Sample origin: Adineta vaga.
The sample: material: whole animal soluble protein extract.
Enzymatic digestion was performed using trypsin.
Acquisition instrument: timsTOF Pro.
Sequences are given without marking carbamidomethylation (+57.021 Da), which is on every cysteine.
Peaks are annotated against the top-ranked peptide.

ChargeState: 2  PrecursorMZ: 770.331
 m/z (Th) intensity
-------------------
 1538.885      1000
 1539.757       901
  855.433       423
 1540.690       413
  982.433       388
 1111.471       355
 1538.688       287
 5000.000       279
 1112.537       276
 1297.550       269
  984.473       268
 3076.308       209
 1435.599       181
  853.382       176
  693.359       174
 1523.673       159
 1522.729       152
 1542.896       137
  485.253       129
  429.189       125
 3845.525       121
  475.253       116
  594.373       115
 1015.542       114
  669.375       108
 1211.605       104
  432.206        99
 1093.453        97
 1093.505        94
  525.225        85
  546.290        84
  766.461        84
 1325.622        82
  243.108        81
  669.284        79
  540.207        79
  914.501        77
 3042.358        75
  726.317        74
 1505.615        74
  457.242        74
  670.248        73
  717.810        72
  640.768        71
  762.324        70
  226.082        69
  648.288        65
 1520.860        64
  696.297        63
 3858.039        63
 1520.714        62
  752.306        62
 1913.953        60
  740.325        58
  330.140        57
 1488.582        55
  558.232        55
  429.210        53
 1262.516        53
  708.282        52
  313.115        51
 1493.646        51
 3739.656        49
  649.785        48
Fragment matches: 475.253 is y_4+; 546.290 is y_5+; 693.359 is y_6+; 853.382 is y_7+; 982.433 is y_8+; 1111.471 is y_9+; 1297.550 is y_10+; 243.108 is b_2+; 429.189 is b_3+; 558.232 is b_4+; 457.242 is y_4-H2O+; 1093.453 is y_9-H2O+; 640.768 is y_10-NH3++; 226.082 is b_2-NH3+; 670.248 is b_5-NH3+
Candidates, best first:
1. NQWEECFAEAQK	very strong
Modified residues: only the fixed ones; Elemental formula: C66H94N18O23S; Share of listed intensity explained: 23%; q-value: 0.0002; Observed mass: 1538.647 Da; Residues whose order the peaks leave open: N1-Q2, E9-K12